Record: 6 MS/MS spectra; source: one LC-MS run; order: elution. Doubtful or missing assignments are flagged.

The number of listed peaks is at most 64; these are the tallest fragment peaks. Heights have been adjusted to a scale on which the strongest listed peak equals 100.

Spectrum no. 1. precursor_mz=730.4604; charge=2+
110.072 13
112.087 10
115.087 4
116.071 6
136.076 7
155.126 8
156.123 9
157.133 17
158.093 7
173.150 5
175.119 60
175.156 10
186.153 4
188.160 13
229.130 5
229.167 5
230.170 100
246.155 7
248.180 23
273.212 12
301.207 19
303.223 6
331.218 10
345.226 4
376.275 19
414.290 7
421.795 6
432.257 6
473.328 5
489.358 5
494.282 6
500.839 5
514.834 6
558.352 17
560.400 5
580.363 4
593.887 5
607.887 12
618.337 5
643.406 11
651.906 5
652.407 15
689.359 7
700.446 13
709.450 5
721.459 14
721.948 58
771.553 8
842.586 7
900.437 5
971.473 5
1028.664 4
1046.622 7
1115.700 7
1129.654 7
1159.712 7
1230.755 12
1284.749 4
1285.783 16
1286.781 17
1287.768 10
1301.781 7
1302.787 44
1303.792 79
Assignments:
- y1 +R, 175.119
- y2 +A, 246.155
- y3 +V, 345.226
- y4 +S, 432.257
- y5 +W, 618.337
- y7 +K(+229.16)A, 1046.622
- y8 +L, 1159.712
- y8^2+, 580.363
- b1 +(+229.16)-A, 301.207
- b2 +L, 414.290
- b3 +K(+229.16), 771.553
- b4 +A, 842.586
- b4^2+, 421.795
- b5 +W, 1028.664
- b5^2+, 514.834
- b6 +S, 1115.700
- b6^2+, 558.352
- b7^2+ +V, 607.887
- b8^2+ +A, 643.406
- y1-17, 158.093
- y2-17, 229.130
- a1, 273.212
- prec-18^2+, 721.459
- prec-17^2+, 721.948
- imm(R-17), 112.087
- whole tag, 230.170
Suggested sequence: (+229.16)-ALK(+229.16)AWSVAR
Match confidence: 0.99
Could also be: -

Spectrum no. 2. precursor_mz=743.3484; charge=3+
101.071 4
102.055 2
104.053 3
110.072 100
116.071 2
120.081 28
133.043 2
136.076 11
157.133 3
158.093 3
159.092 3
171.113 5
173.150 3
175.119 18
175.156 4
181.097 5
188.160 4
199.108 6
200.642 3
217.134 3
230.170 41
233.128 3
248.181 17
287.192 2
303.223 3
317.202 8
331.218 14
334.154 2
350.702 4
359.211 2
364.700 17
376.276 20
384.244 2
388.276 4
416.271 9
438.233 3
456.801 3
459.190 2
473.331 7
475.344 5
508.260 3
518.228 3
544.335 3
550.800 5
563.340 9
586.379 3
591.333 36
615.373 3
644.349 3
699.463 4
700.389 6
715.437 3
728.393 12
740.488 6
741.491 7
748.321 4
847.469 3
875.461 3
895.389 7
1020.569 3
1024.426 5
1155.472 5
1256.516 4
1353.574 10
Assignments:
- y1 +R, 175.119
- y4 +NND, 518.228
- y6 +TE, 748.321
- y7 +F, 895.389
- y8 +E, 1024.426
- y9 +M, 1155.472
- y10 +T, 1256.516
- y11 +P, 1353.574
- b1 +(+229.16)-T, 331.218
- b3 +PY, 591.333
- b4 +H, 728.393
- b4^2+, 364.700
- b5 +F, 875.461
- b5^2+, 438.233
- y1-17, 158.093
- a1, 303.223
- a3, 563.340
- a5, 847.469
- PT-28 internal, 171.113
- PT-18 internal, 181.097
- PT internal, 199.108
- PTME internal, 459.190
- imm(E), 102.055
- imm(M), 104.053
- imm(H), 110.072
- imm(F), 120.081
- imm(Y), 136.076
- whole tag, 230.170
Suggested sequence: (+229.16)-TPYHFPTMEFTENNDR
Match confidence: 0.99
Could also be: -

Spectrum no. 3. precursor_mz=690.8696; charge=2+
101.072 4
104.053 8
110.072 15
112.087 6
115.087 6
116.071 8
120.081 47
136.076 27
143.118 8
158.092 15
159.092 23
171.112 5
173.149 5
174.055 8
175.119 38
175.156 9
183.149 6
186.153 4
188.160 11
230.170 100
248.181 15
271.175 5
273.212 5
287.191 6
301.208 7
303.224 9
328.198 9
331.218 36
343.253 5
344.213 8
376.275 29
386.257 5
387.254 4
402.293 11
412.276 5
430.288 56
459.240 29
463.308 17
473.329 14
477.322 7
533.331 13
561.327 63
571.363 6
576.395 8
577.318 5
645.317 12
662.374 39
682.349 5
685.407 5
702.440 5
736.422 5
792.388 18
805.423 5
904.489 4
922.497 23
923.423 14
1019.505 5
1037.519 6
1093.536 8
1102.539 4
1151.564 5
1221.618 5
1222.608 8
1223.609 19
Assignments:
- y1 +R, 175.119
- y6, 736.422
- y7 +W, 922.497
- y8 +D, 1037.519
- b1 +(+229.16)-N, 344.213
- b2 +D, 459.240
- b3 +W, 645.317
- b4 +F, 792.388
- b5 +M, 923.423
- b7 +LG, 1093.536
- y1-17, 158.092
- y2-17, 271.175
- y3-17, 328.198
- prec-17^2+, 682.349
- imm(M), 104.053
- imm(R-17), 112.087
- imm(F), 120.081
- imm(W), 159.092
- whole tag, 230.170
Suggested sequence: (+229.16)-NDWFMLGLR
Match confidence: 0.99
Could also be: -

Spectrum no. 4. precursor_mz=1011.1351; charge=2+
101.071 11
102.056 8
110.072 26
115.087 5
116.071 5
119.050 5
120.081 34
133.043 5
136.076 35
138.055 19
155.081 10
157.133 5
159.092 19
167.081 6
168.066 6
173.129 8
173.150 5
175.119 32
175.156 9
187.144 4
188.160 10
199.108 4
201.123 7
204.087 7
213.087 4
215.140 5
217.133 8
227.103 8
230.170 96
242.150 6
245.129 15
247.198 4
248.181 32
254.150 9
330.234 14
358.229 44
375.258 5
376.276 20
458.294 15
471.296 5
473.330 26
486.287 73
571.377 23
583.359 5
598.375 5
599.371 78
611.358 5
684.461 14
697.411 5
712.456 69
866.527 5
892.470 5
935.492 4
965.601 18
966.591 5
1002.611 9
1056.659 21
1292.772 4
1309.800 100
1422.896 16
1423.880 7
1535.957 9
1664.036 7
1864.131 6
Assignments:
- y1 +R, 175.119
- y9, 1056.659
- y12 +PGV, 1309.800
- y13 +I, 1422.896
- y14 +L, 1535.957
- y15 +Q, 1664.036
- b1 +(+229.16)-Q, 358.229
- b2 +Q, 486.287
- b3 +L, 599.371
- b4 +I, 712.456
- b6 +PG, 866.527
- b7 +V, 965.601
- y12-17, 1292.772
- a1, 330.234
- a2, 458.294
- a3, 571.377
- a4, 684.461
- prec-17^2+, 1002.611
- PG internal, 155.081
- PF-28 internal, 217.133
- QL internal, 242.150
- PF internal, 245.129
- PGV internal, 254.150
- PFLL internal, 471.296
- PGVPFL internal, 611.358
- imm(Q), 101.071
- imm(F), 120.081
- whole tag, 230.170
Suggested sequence: (+229.16)-QQLIPGVPFLLQALVR
Match confidence: 0.90
Could also be: -

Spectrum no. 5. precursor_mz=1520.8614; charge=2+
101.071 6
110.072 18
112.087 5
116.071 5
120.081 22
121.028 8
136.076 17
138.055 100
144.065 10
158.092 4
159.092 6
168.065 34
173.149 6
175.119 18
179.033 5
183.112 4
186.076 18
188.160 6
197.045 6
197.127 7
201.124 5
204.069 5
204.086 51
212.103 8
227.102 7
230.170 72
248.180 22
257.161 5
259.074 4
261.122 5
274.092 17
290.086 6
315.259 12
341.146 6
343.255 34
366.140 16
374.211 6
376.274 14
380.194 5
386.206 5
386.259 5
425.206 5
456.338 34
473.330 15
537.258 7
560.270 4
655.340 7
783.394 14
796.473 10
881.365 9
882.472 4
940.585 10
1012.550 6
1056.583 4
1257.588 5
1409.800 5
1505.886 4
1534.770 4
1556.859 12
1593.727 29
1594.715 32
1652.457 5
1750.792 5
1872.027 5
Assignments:
- y1 +R, 175.119
- y3 +QA, 374.211
- y8, 940.585
- y14, 1556.859
- y17 +LTT, 1872.027
- b1 +(+229.16)-I, 343.255
- b2 +I, 456.338
- b5 +PEN, 796.473
- b7 +PY, 1056.583
- y1-17, 158.092
- a1, 315.259
- imm(Q), 101.071
- imm(R-17), 112.087
- imm(F), 120.081
- imm(Y), 136.076
- whole tag, 230.170
Suggested sequence: (+229.16)-IIPENPYILTTPGFLSDIQVIIQAR
Match confidence: 0.90
Could also be: -

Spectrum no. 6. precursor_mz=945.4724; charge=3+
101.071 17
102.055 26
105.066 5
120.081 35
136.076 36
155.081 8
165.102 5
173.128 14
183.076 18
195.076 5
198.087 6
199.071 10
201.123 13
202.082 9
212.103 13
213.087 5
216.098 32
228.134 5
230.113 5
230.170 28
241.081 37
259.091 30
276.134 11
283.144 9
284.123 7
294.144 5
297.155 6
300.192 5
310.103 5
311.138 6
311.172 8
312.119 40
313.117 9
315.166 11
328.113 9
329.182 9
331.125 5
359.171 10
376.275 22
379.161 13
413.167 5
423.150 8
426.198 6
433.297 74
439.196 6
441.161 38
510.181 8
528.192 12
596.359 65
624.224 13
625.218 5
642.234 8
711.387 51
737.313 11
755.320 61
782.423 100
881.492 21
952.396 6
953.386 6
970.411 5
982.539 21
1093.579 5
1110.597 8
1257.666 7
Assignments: no ion series assigned
Suggested sequence: none found

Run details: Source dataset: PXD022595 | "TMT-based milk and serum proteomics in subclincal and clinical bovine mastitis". Sample from Bos taurus. Proteolysis was carried out with trypsin. Instrument = Q Exactive.